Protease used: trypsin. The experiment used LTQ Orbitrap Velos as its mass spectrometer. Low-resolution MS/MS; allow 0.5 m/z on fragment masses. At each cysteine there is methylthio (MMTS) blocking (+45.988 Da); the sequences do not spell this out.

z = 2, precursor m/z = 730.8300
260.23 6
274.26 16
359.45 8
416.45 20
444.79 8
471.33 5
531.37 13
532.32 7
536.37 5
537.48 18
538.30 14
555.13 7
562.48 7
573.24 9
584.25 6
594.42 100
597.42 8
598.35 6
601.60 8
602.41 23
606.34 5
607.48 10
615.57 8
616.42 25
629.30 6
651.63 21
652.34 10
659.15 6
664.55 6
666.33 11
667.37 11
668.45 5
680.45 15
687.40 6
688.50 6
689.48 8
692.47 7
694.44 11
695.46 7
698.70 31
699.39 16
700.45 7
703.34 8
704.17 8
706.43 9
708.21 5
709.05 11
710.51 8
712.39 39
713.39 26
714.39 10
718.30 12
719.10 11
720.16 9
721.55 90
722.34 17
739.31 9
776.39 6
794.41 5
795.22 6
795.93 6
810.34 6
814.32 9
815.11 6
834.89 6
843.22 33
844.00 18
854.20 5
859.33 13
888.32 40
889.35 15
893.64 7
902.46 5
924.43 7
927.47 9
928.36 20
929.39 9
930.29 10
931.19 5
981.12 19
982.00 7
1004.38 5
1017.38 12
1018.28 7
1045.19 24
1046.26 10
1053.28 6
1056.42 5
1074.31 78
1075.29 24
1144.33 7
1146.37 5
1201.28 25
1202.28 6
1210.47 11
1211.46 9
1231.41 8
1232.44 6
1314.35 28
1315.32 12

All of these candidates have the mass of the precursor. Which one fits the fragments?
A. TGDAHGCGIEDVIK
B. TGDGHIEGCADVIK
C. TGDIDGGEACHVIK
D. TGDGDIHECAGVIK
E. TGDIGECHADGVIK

It's E: TGDIGECHADGVIK.

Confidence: 0.99
Identified fragments: y2 260.23; b3 274.26; y4 416.45; y8++ 444.79; y5 531.37; b6-H2O 555.13; b6 573.24; y6-H2O 584.25; y11++ 594.42; y6 602.41; y12++ 651.63; y13++ 680.45; b7-H2O 704.17; p-H2O++ 721.55; y7 739.31; b8 859.33; y8 888.32; y8 isotope 889.35; b9 930.29; b9 isotope 931.19; y9 1017.38; y9 isotope 1018.28; b10 1045.19; b10 isotope 1046.26; y10-H2O 1056.42; y10 1074.31; y10 isotope 1075.29; b12 1201.28; b12 isotope 1202.28; b13 1314.35; b13 isotope 1315.32